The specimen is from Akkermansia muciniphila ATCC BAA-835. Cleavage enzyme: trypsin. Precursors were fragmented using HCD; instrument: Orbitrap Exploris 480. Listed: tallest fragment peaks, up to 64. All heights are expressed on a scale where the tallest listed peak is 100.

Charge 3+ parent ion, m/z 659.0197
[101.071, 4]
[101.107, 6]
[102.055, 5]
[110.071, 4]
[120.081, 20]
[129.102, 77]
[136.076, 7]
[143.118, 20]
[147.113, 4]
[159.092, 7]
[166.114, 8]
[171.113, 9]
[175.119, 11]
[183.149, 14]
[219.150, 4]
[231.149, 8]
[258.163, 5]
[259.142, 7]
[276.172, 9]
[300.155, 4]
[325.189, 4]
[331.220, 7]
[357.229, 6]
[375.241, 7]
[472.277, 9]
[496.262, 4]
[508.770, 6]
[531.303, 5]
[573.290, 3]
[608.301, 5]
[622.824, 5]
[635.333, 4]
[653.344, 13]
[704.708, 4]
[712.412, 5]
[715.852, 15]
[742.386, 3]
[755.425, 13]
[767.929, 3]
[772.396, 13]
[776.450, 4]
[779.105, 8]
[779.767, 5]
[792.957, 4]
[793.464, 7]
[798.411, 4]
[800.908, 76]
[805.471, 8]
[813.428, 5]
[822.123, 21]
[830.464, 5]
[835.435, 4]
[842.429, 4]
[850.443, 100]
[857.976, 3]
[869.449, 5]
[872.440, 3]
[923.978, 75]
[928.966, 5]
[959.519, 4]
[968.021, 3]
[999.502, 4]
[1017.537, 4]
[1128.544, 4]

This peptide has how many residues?
17 amino acid residues.

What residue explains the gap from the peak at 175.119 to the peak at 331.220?
The peaks are 156.101 apart, matching arginine (R) with residue mass 156.101.

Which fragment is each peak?
850.44  y_15^2
800.91  y_14^2
923.98  y_16^2
120.08  immonium F
143.12  internal GL-CO
715.85  y_12^2
772.40  y_13^2
653.34  prec-NH3^3
175.12  y_1
276.17  b_2
171.11  internal GL
166.11  y_2^2
159.09  immonium W
375.24  b_3
331.22  y_2
259.14  b_2-NH3
357.23  b_3-H2O
508.77  y_8^2
101.11  a_1
813.43  y_7-NH3
258.16  b_2-H2O
622.82  y_10^2
531.30  y_4
102.06  immonium E
999.50  y_8-NH3
300.16  internal LDA
959.52  b_9
1128.54  y_9-NH3
573.29  y_9^2
742.39  y_6-NH3

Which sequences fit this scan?
KFVGLDAVEWAVEAERR
Estimated probability: 0.99

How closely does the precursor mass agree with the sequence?
The calculated m/z comes out at 659.0180, for an error of +2.5 ppm.

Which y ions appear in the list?
y1, y2, y4, y8, y9, y10, y12, y13, y14, y15 and y16.